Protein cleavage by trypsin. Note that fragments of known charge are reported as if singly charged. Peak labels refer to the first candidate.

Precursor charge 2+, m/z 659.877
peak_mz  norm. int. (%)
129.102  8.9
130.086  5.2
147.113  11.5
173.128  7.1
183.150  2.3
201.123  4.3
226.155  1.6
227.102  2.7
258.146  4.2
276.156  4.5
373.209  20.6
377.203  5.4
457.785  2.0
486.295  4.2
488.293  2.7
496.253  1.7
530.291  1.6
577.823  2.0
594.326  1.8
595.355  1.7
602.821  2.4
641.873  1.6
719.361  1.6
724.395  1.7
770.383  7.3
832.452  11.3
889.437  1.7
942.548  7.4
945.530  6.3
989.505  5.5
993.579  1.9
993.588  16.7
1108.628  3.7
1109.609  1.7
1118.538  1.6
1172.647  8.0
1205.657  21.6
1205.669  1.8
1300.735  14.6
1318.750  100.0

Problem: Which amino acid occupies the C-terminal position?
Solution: That is lysine (K).

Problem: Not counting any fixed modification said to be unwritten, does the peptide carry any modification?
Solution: No, none to report.

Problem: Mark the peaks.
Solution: 147.11 [y1], 276.16 [y2], 377.20 [y3], 724.40 [y6], 993.59 [y8], 1108.63 [y9], 1205.67 [y10], 595.36 [b5], 942.55 [b8], 1172.65 [b10], 129.10 [y1-H2O], 130.09 [y1-NH3], 258.15 [y2-H2O], 496.25 [y4-H2O], 488.29 [y8-H2O²⁺], 594.33 [y10-H2O²⁺], 577.82 [b10-H2O²⁺], 183.15 [a2], 1318.75 [precursor]

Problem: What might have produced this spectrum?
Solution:
- LPDLRPLHTEK - 0.99

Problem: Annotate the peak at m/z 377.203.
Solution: The peak at m/z 377.203 comes from y3, that is, the last 3 residues (TEK), charge 1+.

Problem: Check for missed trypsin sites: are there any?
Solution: Zero.

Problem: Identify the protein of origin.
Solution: DNA damage-binding protein 1 (SFRICE_013904, A0A2H1WKD0, Spodoptera frugiperda), residues 1087 to 1097; the same sequence is also encoded elsewhere (other genes: 3).

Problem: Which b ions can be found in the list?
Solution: b5, b8 and b10.